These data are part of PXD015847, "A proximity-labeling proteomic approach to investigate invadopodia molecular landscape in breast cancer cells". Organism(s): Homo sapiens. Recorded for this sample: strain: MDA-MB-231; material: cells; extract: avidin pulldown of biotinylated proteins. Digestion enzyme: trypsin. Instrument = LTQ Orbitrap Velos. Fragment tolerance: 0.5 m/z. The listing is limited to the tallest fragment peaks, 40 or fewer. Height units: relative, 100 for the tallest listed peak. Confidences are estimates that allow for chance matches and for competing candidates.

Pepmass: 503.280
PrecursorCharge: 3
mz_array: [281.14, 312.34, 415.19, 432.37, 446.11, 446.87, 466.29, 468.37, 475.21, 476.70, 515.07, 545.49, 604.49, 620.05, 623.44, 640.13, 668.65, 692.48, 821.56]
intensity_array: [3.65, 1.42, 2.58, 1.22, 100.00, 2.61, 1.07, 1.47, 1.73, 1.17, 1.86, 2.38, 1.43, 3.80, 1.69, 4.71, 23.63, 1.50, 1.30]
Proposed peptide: ATPPIPSK(cam)PPGGFGK
P(correct): 0.30
Other contenders: none in contention
Neutral mass: 1506.818 Da
Explained peaks: 446.11 y13^3, 620.05 y12^2, 668.65 y13^2